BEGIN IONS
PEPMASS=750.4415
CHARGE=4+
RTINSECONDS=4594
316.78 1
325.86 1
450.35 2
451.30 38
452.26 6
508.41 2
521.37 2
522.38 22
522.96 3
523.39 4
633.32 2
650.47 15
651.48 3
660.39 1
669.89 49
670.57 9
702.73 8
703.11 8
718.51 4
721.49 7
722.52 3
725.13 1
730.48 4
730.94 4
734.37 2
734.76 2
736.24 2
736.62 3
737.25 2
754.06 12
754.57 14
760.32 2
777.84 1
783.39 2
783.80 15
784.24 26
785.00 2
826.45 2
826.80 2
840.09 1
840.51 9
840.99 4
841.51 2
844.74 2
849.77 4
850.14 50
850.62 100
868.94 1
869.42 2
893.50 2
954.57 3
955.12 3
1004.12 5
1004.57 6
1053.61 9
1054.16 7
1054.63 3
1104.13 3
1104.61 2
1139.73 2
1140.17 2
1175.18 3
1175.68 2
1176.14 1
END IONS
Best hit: (+304.21)-DK(+304.21)YPNLQVIGGNVVTAAQAK(+304.21)
Posterior probability: 99%
Monoisotopic mass: 2997.7433 Da; Precursor error: -2.1 ppm; Share of listed intensity explained: 32%; Bonds covered: 11 of 19; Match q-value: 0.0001; Species: Homo sapiens; Observed mass: 2997.737 Da
What each peak is: y1 at 451.30 | y2 at 522.38 | y3 at 650.47 | y4 at 721.49 | y6 at 893.50 | b6++ at 670.57 | b8++ at 784.24 | b9++ at 840.51 | b12++ at 954.57 | b13++ at 1004.12 | b14++ at 1053.61 | b15++ at 1104.13 | b17++ at 1175.18 | y3-NH3 at 633.32 | y1 13C at 452.26 | y3 13C at 651.48 | y4 13C at 722.52

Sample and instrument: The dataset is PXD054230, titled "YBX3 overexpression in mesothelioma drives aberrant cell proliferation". Taxon: Homo sapiens. Experimental condition: material: cultured cells; mixed conditions: mesothelioma patient-derived cell lines 7T, 8T, 13T and healthy primary control cells. Peptides were produced with trypsin as the protease. The spectra come from Orbitrap Fusion Lumos, and fragmentation was by CID. Fragment masses are of low resolution, good to about 0.5 m/z.